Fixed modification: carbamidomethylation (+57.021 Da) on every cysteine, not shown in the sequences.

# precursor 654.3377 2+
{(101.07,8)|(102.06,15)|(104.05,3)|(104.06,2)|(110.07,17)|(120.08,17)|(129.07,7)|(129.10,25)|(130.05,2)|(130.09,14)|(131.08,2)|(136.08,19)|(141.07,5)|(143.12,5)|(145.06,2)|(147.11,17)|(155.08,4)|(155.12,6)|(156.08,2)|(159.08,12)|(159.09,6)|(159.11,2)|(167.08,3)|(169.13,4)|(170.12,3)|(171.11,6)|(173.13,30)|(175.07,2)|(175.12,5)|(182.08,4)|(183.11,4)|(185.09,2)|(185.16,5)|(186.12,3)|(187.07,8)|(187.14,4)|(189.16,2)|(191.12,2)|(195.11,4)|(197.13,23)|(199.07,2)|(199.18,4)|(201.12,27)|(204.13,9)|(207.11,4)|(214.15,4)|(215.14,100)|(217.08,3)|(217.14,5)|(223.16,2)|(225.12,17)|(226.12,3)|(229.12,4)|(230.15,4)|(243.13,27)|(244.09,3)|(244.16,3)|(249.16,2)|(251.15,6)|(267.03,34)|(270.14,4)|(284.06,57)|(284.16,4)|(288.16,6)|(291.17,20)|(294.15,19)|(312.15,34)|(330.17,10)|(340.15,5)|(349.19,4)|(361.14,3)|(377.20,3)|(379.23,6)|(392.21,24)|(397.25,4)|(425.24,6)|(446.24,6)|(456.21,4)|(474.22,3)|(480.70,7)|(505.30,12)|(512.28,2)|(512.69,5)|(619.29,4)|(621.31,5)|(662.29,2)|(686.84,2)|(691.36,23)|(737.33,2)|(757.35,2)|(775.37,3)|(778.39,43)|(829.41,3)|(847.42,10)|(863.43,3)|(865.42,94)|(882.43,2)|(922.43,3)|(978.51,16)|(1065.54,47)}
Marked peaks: y1 +K (147.11) | y2 +G (204.13) | y3 +S (291.17) | y4 +T (392.21) | y5 +L (505.30) | y7 +GE (691.36) | y8 +S (778.39) | y9 +S (865.42) | y10 +L (978.51) | y11 +S (1065.54) | b2 +EL (243.13) | b3 +S (330.17) | y1-H2O (129.10) | y1-NH3 (130.09) | y2-H2O (186.12) | y9-H2O (847.42) | b2-H2O (225.12) | b3-H2O (312.15) | b4-H2O (425.24) | b5-H2O (512.28) | a1 (102.06) | a2 (215.14) | int SG (145.06) | int GE-CO (159.08) | int LS-CO (173.13) | int SS (175.07) | int LS-H2O (183.11) | int GE (187.07) | int LS (201.12) | int SLS-H2O (270.14) | int SLS (288.16) | int SSGE (361.14)
Match: ELSLSSGELTSGK (confidence 99%)
Mods: none; Formula: C54H94N14O23; Monoisotopic mass: 1306.6616 Da; Mass error: -0.6 ppm; Matched intensity: 62%; Cleavages seen: 10 of 12; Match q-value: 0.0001

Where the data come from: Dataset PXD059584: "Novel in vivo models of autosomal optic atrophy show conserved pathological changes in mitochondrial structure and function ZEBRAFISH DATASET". The sample originates from Danio rerio. The sample: material: larval heads. Protein cleavage by trypsin. Instrument for these spectra: Q Exactive. Fragment peaks have been charge-reduced to 1+ wherever their charge could be determined.